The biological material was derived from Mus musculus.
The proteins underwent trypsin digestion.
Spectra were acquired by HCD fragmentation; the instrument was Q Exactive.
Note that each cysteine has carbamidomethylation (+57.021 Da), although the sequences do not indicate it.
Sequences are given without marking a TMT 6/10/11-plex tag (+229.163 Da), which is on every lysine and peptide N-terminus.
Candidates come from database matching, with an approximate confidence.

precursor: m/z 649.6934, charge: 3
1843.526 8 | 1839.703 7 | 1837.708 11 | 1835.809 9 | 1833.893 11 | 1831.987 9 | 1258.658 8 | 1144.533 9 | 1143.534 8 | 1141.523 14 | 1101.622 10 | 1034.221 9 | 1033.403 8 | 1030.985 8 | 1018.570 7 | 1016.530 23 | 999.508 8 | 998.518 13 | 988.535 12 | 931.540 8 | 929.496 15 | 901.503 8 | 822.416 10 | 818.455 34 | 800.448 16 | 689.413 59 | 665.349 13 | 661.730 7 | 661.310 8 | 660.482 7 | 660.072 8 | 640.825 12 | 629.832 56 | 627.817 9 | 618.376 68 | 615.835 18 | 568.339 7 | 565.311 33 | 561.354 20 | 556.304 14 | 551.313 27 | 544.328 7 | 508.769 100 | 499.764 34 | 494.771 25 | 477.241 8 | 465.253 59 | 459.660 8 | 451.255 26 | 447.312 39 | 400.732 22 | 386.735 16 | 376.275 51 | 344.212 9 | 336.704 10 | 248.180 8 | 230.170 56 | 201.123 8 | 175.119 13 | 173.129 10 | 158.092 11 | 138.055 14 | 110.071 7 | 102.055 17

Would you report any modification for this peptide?
No modification to report.

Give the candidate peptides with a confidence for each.
1) RAAGSQESLEAGNAK, almost certain, 99%

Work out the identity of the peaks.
{"508.769": "b8++", "618.376": "y4", "465.253": "b7++", "689.413": "y5", "629.832": "b10++", "230.170": "tag ion", "376.275": "y1", "447.312": "y2", "499.764": "b8-H2O++", "818.455": "y6", "565.311": "b9++", "1016.530": "b8", "400.732": "b6++", "561.354": "y3", "102.055": "imm E", "929.496": "b7", "556.304": "b9-H2O++", "998.518": "b8-H2O", "665.349": "b11++", "988.535": "a8", "173.129": "SL-CO internal", "336.704": "b5++", "901.503": "a7", "1258.658": "b10", "999.508": "b8-NH3", "931.540": "y7", "201.123": "SL internal", "1018.570": "y8", "544.328": "y3-NH3", "568.339": "b4-NH3"}